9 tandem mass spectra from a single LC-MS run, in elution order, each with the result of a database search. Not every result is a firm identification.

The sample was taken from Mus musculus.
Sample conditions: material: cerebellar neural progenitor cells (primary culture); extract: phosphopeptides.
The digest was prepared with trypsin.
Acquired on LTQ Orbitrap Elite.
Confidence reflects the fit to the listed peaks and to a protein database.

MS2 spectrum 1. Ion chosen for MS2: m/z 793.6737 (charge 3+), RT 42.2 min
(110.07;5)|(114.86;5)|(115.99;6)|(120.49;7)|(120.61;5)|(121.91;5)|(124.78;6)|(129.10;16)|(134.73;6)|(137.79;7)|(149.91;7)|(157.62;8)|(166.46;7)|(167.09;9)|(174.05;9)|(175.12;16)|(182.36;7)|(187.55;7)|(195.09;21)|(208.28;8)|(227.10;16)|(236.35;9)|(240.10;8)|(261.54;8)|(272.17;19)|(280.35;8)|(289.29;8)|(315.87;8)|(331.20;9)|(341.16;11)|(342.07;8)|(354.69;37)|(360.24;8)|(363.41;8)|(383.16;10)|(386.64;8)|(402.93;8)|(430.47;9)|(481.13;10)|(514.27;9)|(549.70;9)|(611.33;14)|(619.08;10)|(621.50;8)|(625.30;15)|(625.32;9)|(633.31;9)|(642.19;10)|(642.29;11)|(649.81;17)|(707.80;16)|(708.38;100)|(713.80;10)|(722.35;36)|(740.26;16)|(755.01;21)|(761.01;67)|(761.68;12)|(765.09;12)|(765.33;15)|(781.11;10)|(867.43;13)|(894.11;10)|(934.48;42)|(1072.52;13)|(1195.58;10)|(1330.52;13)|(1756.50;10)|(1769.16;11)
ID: RDS[+79.9663]TEAPKPESS[+79.9663]PEPPPGQGR (50%); or RDST[+79.9663]EAPKPESS[+79.9663]PEPPPGQGR (15%); or RDS[+79.9663]TEAPKPES[+79.9663]SPEPPPGQGR (15%); or RDST[+79.9663]EAPKPES[+79.9663]SPEPPPGQGR (5%)
Fragment annotation for the leading candidate: 175.12 (y1) | 514.27 (y5) | 611.33 (y6) | 708.38 (y7) | 354.69 (y7^2) | 934.48 (y9) | 707.80 (y13^2) | 740.26 (b6) | 341.16 (b3-H3PO4) | 642.29 (b6-H3PO4) | 867.43 (b8-H3PO4) | 761.01 (parent-H3PO4^3) | 481.13 (PESS[+79.9663] internal)

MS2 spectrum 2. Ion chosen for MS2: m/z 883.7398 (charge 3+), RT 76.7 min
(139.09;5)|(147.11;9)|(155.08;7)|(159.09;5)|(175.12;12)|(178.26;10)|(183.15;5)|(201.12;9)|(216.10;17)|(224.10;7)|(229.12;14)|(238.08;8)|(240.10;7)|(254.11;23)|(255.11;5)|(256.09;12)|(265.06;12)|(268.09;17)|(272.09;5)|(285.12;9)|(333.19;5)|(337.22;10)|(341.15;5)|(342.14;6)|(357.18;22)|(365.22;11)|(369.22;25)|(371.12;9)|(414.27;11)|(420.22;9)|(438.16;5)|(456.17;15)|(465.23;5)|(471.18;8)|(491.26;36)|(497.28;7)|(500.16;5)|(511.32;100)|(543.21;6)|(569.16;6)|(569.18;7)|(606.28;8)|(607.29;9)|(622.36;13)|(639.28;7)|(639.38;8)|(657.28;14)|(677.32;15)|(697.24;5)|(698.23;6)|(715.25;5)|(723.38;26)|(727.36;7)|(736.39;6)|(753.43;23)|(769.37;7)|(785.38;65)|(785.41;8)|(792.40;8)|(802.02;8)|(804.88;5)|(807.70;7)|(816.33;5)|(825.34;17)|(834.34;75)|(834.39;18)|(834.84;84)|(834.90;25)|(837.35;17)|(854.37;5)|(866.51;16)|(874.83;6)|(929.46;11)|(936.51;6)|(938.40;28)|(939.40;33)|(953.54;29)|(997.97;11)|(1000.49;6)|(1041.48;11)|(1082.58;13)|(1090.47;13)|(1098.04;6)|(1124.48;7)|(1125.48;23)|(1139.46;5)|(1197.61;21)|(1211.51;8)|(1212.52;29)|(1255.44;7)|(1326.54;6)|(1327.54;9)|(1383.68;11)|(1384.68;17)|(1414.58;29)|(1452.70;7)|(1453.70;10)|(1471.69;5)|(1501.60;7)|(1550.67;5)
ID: VEQLSSGLEHDNLEAHS[+79.9663]PEQPPR (90%)
Chemical formula: C108H170N33O43P; Error: +4.1 ppm; Backbone bonds with an ion: 7 of 22; Species: Mus musculus
Fragment annotation: 175.12 (y1) | 369.22 (y3) | 497.28 (y4) | 723.38 (y6) | 1090.47 (y19^2) | 807.70 (y21^3) | 229.12 (b2) | 357.18 (b3) | 792.40 (y7-H3PO4) | 929.46 (y8-H3PO4) | 465.23 (y8-H3PO4^2) | 1000.49 (y9-H3PO4) | 1471.69 (y13-H3PO4) | 804.88 (y14-H3PO4^2) | 997.97 (y18-H3PO4^2) | 1041.48 (y19-H3PO4^2) | 1098.04 (y20-H3PO4^2) | 201.12 (a2)

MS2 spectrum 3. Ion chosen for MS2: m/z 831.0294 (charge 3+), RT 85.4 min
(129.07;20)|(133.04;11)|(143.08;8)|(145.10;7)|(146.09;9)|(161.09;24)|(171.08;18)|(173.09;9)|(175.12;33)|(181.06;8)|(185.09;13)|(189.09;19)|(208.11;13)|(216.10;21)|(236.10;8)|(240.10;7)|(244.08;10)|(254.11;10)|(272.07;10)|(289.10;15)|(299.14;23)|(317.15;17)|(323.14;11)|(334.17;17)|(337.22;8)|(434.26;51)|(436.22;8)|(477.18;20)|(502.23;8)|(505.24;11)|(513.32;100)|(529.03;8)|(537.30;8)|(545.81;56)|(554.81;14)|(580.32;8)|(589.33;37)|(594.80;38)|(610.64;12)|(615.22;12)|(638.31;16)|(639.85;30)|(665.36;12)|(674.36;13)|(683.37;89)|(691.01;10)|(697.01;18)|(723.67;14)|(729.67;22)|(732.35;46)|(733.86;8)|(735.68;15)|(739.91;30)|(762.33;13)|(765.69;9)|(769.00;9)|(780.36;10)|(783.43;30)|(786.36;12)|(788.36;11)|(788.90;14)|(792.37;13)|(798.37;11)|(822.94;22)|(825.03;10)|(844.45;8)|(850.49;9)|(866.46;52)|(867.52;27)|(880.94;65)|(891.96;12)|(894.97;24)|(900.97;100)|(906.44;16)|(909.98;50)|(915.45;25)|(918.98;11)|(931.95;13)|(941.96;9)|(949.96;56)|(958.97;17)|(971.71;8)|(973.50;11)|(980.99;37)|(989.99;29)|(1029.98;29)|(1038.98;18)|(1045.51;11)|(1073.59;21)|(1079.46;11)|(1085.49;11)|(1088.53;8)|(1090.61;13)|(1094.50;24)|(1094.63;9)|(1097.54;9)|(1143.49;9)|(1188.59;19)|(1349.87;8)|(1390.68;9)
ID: TSQC[+57.0215]SS[+79.9663]PSLSTSPGS[+79.9663]PTRPQIR (98%)
Chemical formula: C94H161N31O42P2S; Error: +2.1 ppm; Backbone bonds with an ion: 11 of 21; Species: Mus musculus
Fragment annotation: 175.12 (y1) | 513.32 (y4) | 867.52 (y7) | 434.26 (y7^2) | 1188.59 (y10) | 594.80 (y10^2) | 638.31 (y11^2) | 732.35 (y13^2) | 788.90 (y14^2) | 880.94 (y16^2) | 189.09 (b2) | 317.15 (b3) | 477.18 (b4) | 850.49 (y7-NH3) | 1090.61 (y10-H3PO4) | 545.81 (y10-H3PO4^2) | 589.33 (y11-H3PO4^2) | 639.85 (y12-H3PO4^2) | 683.37 (y13-H3PO4^2) | 739.91 (y14-H3PO4^2) | 783.43 (y15-H3PO4^2) | 915.45 (y17-H3PO4^2) | 958.97 (y18-H3PO4^2) | 1038.98 (y19-H3PO4^2) | 1079.46 (y19-NH3^2) | 1143.49 (y20-NH3^2) | 171.08 (b2-H2O) | 299.14 (b3-H2O) | 161.09 (a2) | 798.37 (parent-H3PO4^3) | 825.03 (parent-H2O^3) | 185.09 (PS internal) | 216.10 (SQ internal) | 289.10 (QC[+57.0215] internal) | 580.32 (PTRPQ internal) | 133.04 (imm(C(cam)))

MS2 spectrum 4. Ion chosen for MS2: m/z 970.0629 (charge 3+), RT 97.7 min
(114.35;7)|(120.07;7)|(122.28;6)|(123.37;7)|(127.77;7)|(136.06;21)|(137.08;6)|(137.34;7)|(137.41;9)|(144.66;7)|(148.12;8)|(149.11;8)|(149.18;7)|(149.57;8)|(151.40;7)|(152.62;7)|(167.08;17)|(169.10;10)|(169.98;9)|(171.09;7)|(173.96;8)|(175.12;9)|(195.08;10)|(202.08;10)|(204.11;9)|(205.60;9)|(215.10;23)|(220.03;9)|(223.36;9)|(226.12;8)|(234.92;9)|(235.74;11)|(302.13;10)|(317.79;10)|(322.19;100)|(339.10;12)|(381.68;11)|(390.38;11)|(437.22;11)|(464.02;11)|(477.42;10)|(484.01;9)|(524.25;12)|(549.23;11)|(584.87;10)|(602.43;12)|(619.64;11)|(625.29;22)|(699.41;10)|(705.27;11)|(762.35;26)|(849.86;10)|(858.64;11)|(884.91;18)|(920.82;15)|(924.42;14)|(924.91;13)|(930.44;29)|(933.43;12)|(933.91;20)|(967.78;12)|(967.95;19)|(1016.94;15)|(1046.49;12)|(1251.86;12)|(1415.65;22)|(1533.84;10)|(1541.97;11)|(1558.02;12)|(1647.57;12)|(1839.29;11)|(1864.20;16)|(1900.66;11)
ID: VDSSTNSSPS[+79.9663]PQQSESLS[+79.9663]PAHTSDFR (85%); or VDSSTNSSPS[+79.9663]PQQSES[+79.9663]LSPAHTSDFR (5%)
Chemical formula: C112H176N34O53P2; Error: +2.5 ppm; Backbone bonds with an ion: 11 of 25; Species: Mus musculus
Fragment annotation for the leading candidate: 175.12 (y1) | 322.19 (y2) | 437.22 (y3) | 524.25 (y4) | 625.29 (y5) | 762.35 (y6) | 381.68 (y6^2) | 930.44 (y8) | 549.23 (y9^2) | 933.91 (y16^2) | 215.10 (b2) | 302.13 (b3) | 1415.65 (y13-H3PO4) | 884.91 (y16-H3PO4^2) | 924.91 (y16-H2O^2) | 1016.94 (y18-H3PO4^2) | 705.27 (PS[+79.9663]PQQS internal)

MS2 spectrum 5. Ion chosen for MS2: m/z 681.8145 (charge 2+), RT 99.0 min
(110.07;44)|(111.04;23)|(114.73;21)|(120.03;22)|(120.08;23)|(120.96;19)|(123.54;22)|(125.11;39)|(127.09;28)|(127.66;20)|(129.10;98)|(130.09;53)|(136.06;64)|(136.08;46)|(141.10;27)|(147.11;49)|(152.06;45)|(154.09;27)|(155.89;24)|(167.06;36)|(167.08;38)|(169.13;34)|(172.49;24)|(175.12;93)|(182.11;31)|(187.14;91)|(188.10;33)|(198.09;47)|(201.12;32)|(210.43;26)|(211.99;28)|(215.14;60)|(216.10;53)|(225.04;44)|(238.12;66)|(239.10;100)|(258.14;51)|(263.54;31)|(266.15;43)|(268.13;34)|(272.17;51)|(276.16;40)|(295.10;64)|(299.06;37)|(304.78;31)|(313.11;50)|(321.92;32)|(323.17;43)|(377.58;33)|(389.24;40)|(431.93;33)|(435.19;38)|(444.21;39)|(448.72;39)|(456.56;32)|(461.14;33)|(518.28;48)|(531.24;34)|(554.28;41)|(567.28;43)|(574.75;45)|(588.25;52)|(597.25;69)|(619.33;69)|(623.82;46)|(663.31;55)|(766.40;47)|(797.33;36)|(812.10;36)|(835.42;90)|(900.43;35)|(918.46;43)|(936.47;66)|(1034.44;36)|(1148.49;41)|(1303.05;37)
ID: LTNTS[+79.9663]FTEIEK (85%); or LTNT[+79.9663]SFTEIEK (10%)
Chemical formula: C56H92N13O24P; Error: +2.1 ppm; Backbone bonds with an ion: 8 of 10; Species: Mus musculus
Fragment annotation for the leading candidate: 147.11 (y1) | 276.16 (y2) | 389.24 (y3) | 518.28 (y4) | 619.33 (y5) | 766.40 (y6) | 1034.44 (y8) | 1148.49 (y9) | 574.75 (y9^2) | 215.14 (b2) | 129.10 (y1-H2O) | 130.09 (y1-NH3) | 258.14 (y2-H2O) | 835.42 (y7-H3PO4) | 936.47 (y8-H3PO4) | 187.14 (a2) | 120.08 (imm(F))

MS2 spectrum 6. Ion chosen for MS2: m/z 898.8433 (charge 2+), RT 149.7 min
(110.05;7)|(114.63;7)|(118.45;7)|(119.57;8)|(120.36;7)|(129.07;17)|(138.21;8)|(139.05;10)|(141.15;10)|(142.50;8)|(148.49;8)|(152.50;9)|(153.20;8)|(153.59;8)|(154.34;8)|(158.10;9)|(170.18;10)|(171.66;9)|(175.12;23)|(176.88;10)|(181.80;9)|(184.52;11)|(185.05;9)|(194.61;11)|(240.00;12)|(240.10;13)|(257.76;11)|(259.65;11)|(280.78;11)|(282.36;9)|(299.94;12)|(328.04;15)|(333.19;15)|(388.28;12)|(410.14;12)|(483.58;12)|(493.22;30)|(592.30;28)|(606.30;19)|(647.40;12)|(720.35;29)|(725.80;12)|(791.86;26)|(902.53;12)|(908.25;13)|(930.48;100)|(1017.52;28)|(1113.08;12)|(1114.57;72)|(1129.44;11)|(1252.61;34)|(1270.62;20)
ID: S[+79.9663]C[+57.0215]TSS[+79.9663]PSPLNLC[+57.0215]SAR (90%)
Chemical formula: C64H111N21O31P2S2; Error: +2.7 ppm; Backbone bonds with an ion: 9 of 14; Species: Mus musculus
Fragment annotation: 175.12 (y1) | 333.19 (y3) | 493.22 (y4) | 606.30 (y5) | 720.35 (y6) | 930.48 (y8) | 1017.52 (y9) | 1114.57 (y10) | 328.04 (b2) | 592.30 (y11-H3PO4^2) | 1270.62 (y12-H3PO4)

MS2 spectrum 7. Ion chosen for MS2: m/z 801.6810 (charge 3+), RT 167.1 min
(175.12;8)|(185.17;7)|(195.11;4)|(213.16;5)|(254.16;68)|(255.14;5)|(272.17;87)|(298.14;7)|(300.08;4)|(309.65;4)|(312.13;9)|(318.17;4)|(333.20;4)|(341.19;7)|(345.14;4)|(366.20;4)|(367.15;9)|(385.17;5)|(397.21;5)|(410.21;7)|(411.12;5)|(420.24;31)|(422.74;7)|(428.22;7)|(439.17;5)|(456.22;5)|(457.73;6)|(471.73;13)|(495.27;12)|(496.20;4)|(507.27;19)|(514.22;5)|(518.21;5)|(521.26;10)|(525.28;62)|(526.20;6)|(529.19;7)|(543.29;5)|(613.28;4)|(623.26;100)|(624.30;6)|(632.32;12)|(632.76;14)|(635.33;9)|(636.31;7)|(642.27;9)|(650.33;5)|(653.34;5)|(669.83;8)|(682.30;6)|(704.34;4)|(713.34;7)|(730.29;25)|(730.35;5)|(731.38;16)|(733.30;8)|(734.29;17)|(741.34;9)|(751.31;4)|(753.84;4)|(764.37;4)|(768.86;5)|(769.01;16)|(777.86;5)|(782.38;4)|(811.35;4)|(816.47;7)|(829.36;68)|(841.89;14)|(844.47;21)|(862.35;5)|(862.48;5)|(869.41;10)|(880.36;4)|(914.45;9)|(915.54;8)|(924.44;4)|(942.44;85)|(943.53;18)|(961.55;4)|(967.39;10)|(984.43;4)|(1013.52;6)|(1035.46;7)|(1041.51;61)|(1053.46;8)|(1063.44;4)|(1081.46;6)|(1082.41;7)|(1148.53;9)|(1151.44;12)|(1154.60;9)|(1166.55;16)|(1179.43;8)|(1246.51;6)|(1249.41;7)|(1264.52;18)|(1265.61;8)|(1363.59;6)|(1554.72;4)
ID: MRGQDSGPLSS[+79.9663]PGPFLAS[+79.9663]EGPR (50%)
Fragment annotation: 175.12 (y1) | 272.17 (y2) | 829.36 (b8) | 942.44 (b9) | 471.73 (b9^2) | 254.16 (y2-H2O) | 255.14 (y2-NH3) | 1035.46 (y9-H2O) | 1363.59 (y13-H3PO4) | 811.35 (b8-H2O) | 924.44 (b9-H2O) | 914.45 (a9) | 769.01 (parent-H3PO4^3)

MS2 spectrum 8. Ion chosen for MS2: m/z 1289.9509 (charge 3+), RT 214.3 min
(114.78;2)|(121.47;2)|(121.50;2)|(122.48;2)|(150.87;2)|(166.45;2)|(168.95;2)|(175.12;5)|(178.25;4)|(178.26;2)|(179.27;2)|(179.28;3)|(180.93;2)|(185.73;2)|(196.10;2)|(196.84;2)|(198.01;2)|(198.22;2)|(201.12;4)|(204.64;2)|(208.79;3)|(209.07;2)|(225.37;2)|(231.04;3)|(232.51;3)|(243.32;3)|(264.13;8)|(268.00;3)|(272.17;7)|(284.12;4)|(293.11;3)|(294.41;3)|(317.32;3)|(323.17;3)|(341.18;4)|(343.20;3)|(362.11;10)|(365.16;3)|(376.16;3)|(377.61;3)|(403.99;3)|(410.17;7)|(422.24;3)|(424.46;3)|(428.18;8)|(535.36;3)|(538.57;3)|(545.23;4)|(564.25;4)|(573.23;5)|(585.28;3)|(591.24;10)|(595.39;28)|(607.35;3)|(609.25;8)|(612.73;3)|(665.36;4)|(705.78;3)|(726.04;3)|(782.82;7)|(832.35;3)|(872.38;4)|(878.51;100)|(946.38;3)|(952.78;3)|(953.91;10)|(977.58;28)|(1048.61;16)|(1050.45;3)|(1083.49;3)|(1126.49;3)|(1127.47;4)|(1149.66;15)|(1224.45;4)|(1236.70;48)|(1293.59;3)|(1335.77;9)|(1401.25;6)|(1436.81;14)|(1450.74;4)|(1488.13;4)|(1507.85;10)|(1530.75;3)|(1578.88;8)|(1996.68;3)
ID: ETGGTYPPS[+79.9663]PPPHSS[+79.9663]PTPAATVAATVSTAVPGEPLLPR (30%); or ETGGTYPPS[+79.9663]PPPHSSPT[+79.9663]PAATVAATVSTAVPGEPLLPR (20%); or ETGGTYPPSPPPHSS[+79.9663]PT[+79.9663]PAATVAATVSTAVPGEPLLPR (10%); or ETGGTYPPS[+79.9663]PPPHS[+79.9663]SPTPAATVAATVSTAVPGEPLLPR (5%)
Fragment annotation for the leading candidate: 175.12 (y1) | 272.17 (y2) | 595.39 (y5) | 878.51 (y8) | 977.58 (y9) | 1048.61 (y10) | 1149.66 (y11) | 1236.70 (y12) | 1335.77 (y13) | 1436.81 (y14) | 1507.85 (y15) | 1578.88 (y16) | 609.25 (b6) | 428.18 (b5-H2O) | 591.24 (b6-H2O) | 872.38 (b9-H3PO4) | 201.12 (TV internal) | 284.12 (PGE internal) | 341.18 (TPAA internal) | 343.20 (AATV internal) | 362.11 (PPS[+79.9663] internal) | 607.35 (PGEPLL internal)

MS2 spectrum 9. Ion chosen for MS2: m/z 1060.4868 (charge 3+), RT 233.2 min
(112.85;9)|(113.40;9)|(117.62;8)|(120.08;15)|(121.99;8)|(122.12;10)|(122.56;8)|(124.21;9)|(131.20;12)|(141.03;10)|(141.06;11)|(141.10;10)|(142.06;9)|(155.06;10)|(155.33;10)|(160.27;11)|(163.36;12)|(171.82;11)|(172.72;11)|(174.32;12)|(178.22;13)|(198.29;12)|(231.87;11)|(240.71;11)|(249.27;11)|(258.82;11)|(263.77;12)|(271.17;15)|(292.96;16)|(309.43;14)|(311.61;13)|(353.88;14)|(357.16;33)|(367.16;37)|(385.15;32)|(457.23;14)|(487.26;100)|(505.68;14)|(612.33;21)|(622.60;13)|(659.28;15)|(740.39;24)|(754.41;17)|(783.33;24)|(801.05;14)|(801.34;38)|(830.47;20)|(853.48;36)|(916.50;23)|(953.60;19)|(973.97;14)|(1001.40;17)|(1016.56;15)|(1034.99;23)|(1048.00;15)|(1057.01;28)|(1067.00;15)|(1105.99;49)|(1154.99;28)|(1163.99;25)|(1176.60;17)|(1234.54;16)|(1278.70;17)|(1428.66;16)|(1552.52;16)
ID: VALGDGVQLPPGDYSTT[+79.9663]PGGTLFS[+79.9663]TTPGGTR (20%); or VALGDGVQLPPGDYSTT[+79.9663]PGGT[+79.9663]LFSTTPGGTR (5%); or VALGDGVQLPPGDYSTT[+79.9663]PGGTLFSTT[+79.9663]PGGTR (5%); or VALGDGVQLPPGDYS[+79.9663]TTPGGTLFS[+79.9663]TTPGGTR (5%)
Fragment annotation for the leading candidate: 487.26 (y5) | 1428.66 (y14) | 1163.99 (y22^2) | 612.33 (b7) | 740.39 (b8) | 853.48 (b9) | 1176.60 (y12-H3PO4) | 1154.99 (y22-H2O^2) | 367.16 (PPGD internal) | 120.08 (imm(F))